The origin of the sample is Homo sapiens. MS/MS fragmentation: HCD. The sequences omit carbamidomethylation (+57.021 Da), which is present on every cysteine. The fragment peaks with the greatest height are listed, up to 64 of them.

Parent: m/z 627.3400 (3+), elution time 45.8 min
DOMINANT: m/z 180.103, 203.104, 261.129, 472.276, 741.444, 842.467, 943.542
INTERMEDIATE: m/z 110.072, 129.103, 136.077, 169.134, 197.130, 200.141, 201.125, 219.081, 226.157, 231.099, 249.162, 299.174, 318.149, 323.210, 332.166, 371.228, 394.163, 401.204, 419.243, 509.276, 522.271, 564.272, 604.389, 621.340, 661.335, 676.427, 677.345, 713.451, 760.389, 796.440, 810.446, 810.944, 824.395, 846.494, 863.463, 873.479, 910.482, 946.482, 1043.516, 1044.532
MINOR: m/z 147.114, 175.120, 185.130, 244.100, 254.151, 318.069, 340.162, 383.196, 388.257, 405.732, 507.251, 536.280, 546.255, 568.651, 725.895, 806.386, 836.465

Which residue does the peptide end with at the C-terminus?
S = serine.

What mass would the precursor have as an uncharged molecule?
1878.998 Da, from (m/z − 1.00728) × 3.

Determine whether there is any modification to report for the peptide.
Yes, it has oxidation on M2.

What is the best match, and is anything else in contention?
LM[Oxidation]AVTEYIPPKPAIHPS [99%]

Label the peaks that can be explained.
imm. H 110.072
imm. Y 136.077
b2-CH4SO+ 197.130
y2+ 203.104
b2+ 261.129
internal M[Oxidation]AV 318.149
internal PPK 323.210
b3+ 332.166
y3+ 340.162
internal TEY 394.163
internal AVTE 401.204
internal PAIH 419.243
y9++ 472.276
internal TEYI 507.251
internal PPKPAI 604.389
y6+ 621.340
b6+ 661.335
b7-CH4SO+ 760.389
b7-H2O+ 806.386
y15++ 810.446
y15++ 13C 810.944
b7+ 824.395
y8+ 846.494
b8-CH4SO+ 873.479
y9+ 943.542

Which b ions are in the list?
b2, b3, b6 and b7.

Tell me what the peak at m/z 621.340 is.
m/z 621.340 is labelled y6+, which refers to the last 6 residues (PAIHPS), charge 1+.

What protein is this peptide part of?
Large ribosomal subunit protein uL10m (MRPL10, Q7Z7H8), residues 47 to 63.

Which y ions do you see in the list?
y2, y3, y6, y8, y9 and y15.